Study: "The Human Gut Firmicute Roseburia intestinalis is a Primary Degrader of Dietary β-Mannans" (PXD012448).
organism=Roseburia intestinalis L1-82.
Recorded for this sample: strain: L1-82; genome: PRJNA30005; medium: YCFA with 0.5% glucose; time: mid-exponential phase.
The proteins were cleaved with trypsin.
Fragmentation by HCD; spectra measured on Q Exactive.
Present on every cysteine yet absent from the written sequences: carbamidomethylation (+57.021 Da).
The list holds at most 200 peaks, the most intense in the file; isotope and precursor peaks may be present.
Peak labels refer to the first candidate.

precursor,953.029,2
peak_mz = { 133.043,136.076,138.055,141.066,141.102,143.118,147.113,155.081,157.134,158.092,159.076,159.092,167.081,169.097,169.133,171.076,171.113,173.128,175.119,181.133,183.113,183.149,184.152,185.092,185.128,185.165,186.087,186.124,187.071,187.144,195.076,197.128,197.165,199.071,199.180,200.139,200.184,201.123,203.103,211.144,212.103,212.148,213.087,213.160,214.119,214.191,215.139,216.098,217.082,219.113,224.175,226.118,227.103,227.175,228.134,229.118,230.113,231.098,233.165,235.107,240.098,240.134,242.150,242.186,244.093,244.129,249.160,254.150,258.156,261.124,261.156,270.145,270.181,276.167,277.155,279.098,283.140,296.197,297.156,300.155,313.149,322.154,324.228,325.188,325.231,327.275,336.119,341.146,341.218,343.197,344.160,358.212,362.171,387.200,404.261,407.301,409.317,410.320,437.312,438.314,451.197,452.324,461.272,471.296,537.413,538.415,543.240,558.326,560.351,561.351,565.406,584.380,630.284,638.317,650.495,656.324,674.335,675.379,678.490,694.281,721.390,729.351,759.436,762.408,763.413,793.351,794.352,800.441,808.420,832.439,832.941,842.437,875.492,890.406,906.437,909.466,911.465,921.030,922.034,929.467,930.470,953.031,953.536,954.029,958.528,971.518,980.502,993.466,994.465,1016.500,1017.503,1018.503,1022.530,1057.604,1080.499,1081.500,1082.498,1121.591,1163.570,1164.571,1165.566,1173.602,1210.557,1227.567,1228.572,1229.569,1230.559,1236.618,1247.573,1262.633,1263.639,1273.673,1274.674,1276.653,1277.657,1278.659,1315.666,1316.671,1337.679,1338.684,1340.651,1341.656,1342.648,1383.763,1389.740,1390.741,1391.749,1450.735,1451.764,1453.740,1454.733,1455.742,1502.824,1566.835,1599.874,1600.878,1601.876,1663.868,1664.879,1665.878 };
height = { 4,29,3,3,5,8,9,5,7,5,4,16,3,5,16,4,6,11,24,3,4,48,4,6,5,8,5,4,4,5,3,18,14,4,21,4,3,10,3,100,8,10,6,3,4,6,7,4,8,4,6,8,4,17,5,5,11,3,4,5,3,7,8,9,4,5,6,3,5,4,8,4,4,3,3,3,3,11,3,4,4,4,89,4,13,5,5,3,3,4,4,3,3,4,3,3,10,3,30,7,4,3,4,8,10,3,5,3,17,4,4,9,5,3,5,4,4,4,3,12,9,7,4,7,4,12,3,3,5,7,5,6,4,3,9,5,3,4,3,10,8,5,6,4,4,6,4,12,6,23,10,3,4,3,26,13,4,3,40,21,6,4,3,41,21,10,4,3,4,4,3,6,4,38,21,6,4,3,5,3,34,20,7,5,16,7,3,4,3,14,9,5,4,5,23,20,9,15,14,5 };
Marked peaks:
int(IPL)	324.228
y10	1227.567
y10-CH4SO	1163.570
y11-CH4SO	1276.653
y11	1340.651
int(IPLI)	437.312
y9	1080.499
y1	175.119
y9-CH4SO	1016.500
y14-CH4SO	1599.874
y10-CH4SO isotope	1164.571
y11-CH4SO isotope	1277.657
y10 isotope	1228.572
y11 isotope	1341.656
y14-CH4SO isotope	1600.878
y12-CH4SO	1389.740
y14	1663.868
y12	1453.740
y14 isotope	1664.879
y9 isotope	1081.500
int(IPL) isotope	325.231
y5	694.281
y8	993.466
y6	793.351
y9-CH4SO isotope	1017.503
y8-CH4SO	929.467
y10 2nd isotope	1229.569
a5	537.413
b2	242.186
y7	906.437
int(PLIIF)	584.380
y14-CH4SO 2nd isotope	1601.876
y12 isotope	1454.733
y8-CH4SO isotope	930.470
y12-CH4SO isotope	1390.741
y11 2nd isotope	1342.648
y14²⁺	832.439
y6-CH4SO	729.351
int(IPLI) isotope	438.314
a2	214.191
y11-CH4SO 2nd isotope	1278.659
y10-CH4SO 2nd isotope	1165.566
y8 isotope	994.465
b2-H2O	224.175
precursor²⁺ isotope	953.536
y7-CH4SO	842.437
precursor²⁺	953.031
y5-CH4SO	630.284
y1-NH3	158.092
y14 2nd isotope	1665.878
y14²⁺ isotope	832.941
a6	650.495
y2-CH4SO	258.156
y12 2nd isotope	1455.742
y2	322.154
b5	565.406
precursor-CH4SO²⁺	921.030
y3	451.197
y3-CH4SO	387.200
y9 2nd isotope	1082.498
y13-CH4SO	1502.824
y12-CH4SO 2nd isotope	1391.749
y9-CH4SO 2nd isotope	1018.503
y6 isotope	794.352
b6	678.490
y14-CH4SO²⁺	800.441
a5 isotope	538.415
b4	452.324
Leading candidate: KIPLIIFSSLVNEEM(ox)R
Reliability: 0.99
Elemental formula: C86H145N21O25S | Explained intensity: 49% | Backbone bonds with an ion: 12 of 15 | Precursor neutral mass: 1904.043 Da | Order taken from the database: K1-I2, P3-L4, N12-E13